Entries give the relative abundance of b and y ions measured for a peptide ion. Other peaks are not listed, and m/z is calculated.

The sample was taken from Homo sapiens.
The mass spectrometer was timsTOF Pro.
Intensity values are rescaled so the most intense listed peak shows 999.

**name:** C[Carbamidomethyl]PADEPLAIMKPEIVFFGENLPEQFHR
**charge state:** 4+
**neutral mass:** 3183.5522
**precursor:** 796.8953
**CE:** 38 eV
|| mass/charge || Abund || annotation ||
|| 832.92 || 999 || b15++ ||
|| 444.15 || 897 || b4+ ||
|| 407.20 || 829 || y6++ ||
|| 926.48 || 636 || y7+ ||
|| 294.16 || 613 || y4++ ||
|| 1130.04 || 568 || b20++ ||
|| 459.25 || 534 || y3+ ||
|| 1109.56 || 522 || y18++ ||
|| 813.40 || 511 || y6+ ||
|| 520.77 || 488 || y8++ ||
|| 1226.59 || 488 || y10+ ||
|| 1098.50 || 454 || b10+ ||
|| 587.30 || 431 || y4+ ||
|| 783.39 || 363 || b14++ ||
|| 726.85 || 329 || b13++ ||
|| 1040.53 || 272 || y8+ ||
|| 573.20 || 250 || b5+ ||
|| 670.25 || 238 || b6+ ||
|| 967.46 || 159 || b9+ ||
|| 854.37 || 125 || b8+ ||
|| 1373.66 || 125 || y11+ ||
END

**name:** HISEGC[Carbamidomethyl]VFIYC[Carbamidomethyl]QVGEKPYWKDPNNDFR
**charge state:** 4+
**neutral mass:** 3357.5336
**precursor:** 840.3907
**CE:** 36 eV
|| mass/charge || Abund || annotation ||
|| 762.35 || 999 || y6+ ||
|| 1158.53 || 816 || y18++ ||
|| 783.35 || 755 || b7+ ||
|| 322.19 || 709 || y2+ ||
|| 465.71 || 610 || b8++ ||
|| 877.38 || 541 || y7+ ||
|| 603.78 || 534 || b10++ ||
|| 381.68 || 503 || y6++ ||
|| 522.25 || 496 || b9++ ||
|| 503.24 || 473 || y8++ ||
|| 930.41 || 458 || b8+ ||
|| 883.42 || 420 || y14++ ||
|| 1005.47 || 420 || y8+ ||
|| 392.18 || 397 || b7++ ||
|| 726.34 || 389 || y11++ ||
|| 932.95 || 328 || y15++ ||
|| 996.98 || 313 || y16++ ||
|| 1043.50 || 313 || b9+ ||
|| 467.22 || 290 || b4+ ||
|| 1215.07 || 282 || y19++ ||
|| 251.15 || 244 || b2+ ||
|| 684.28 || 244 || b6+ ||
|| 1077.00 || 198 || y17++ ||
|| 1206.56 || 198 || b10+ ||
|| 524.25 || 191 || b5+ ||
|| 1288.60 || 191 || y20++ ||
|| 1451.67 || 160 || y11+ ||
|| 683.80 || 76 || b11++ ||
END

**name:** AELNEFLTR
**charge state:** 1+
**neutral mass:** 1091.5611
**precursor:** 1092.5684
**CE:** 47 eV
|| mass/charge || Abund || annotation ||
|| 389.25 || 999 || y3+ ||
|| 892.49 || 550 || y7+ ||
|| 665.36 || 348 || y5+ ||
|| 557.26 || 110 || b5+ ||
|| 536.32 || 101 || y4+ ||
END

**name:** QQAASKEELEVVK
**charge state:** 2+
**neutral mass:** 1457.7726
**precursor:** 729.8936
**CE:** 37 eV
|| mass/charge || Abund || annotation ||
|| 246.18 || 999 || y2+ ||
|| 973.56 || 754 || y8+ ||
|| 1060.59 || 579 || y9+ ||
|| 845.46 || 526 || y7+ ||
|| 328.16 || 438 || b3+ ||
|| 1330.72 || 438 || y12+ ||
|| 1312.67 || 403 || b12+ ||
|| 1131.63 || 386 || y10+ ||
|| 345.25 || 298 || y3+ ||
|| 1202.66 || 175 || y11+ ||
END

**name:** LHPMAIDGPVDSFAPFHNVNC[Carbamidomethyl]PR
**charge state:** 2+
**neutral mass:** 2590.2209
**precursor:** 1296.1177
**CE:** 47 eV
|| mass/charge || Abund || annotation ||
|| 550.28 || 999 || b5+ ||
|| 432.20 || 870 || y3+ ||
|| 896.42 || 540 || y7+ ||
|| 546.25 || 423 || y4+ ||
|| 778.39 || 294 || b7+ ||
|| 835.41 || 235 || b8+ ||
END

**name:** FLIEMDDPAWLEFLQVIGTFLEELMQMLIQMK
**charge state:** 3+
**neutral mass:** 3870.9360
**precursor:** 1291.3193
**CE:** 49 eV
|| mass/charge || Abund || annotation ||
|| 891.48 || 999 || y7+ ||
|| 519.30 || 815 || y4+ ||
|| 763.42 || 692 || y6+ ||
|| 503.29 || 645 || b4+ ||
|| 864.38 || 553 || b7+ ||
|| 374.24 || 430 || b3+ ||
|| 827.42 || 415 || y13++ ||
|| 278.15 || 384 || y2+ ||
|| 406.21 || 353 || y3+ ||
|| 1032.47 || 353 || b9+ ||
|| 632.38 || 323 || y5+ ||
|| 1206.64 || 307 || y20++ ||
|| 1607.74 || 307 || b13+ ||
|| 1331.63 || 154 || b11+ ||
END

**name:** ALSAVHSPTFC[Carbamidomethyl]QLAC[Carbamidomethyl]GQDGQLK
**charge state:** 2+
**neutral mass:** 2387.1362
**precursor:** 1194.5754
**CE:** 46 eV
|| mass/charge || Abund || annotation ||
|| 579.32 || 999 || b6+ ||
|| 976.45 || 871 || y9+ ||
|| 1483.74 || 842 || b14+ ||
|| 560.30 || 599 || y5+ ||
|| 445.28 || 528 || y4+ ||
|| 442.27 || 371 || b5+ ||
|| 745.38 || 328 || y7+ ||
|| 1011.53 || 285 || b10+ ||
|| 1217.59 || 171 || y11+ ||
|| 666.36 || 157 || b7+ ||
END